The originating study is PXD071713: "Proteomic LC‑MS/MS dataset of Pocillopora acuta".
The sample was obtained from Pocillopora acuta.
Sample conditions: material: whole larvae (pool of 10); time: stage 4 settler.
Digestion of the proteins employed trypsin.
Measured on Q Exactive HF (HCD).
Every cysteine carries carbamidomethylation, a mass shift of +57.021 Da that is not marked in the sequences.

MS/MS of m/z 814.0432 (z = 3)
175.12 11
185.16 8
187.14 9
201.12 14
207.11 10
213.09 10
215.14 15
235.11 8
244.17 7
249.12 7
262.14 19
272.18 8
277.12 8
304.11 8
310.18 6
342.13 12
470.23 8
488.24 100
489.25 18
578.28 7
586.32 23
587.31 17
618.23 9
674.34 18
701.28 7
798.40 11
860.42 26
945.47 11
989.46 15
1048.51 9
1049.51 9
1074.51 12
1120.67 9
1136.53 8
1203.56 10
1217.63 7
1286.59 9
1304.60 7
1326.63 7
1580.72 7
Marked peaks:
- y2 +DK, 262.14
- y4 +PE, 488.24
- y6 +SV, 674.34
- y7 +W, 860.42
- y8 +E, 989.46
- y9 +F, 1136.53
- b5, 586.32
- b7 +PD, 798.40
- b8 +F, 945.47
- b9 +E, 1074.51
- b10 +E, 1203.56
- b11 +T, 1304.60
- b13 +FE, 1580.72
- y4-H2O, 470.23
- b11-H2O, 1286.59
- TL-CO internal, 187.14
- PD internal, 213.09
- TL internal, 215.14
- TF internal, 249.12
- FE internal, 277.12
- EPD internal, 342.13
Sequence: KNTLEPDFEETFEWSVPEDK
ID confidence: 0.99
PTMs: none; Cleavages seen: 11 of 19; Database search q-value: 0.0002; Measured neutral mass: 2439.108 Da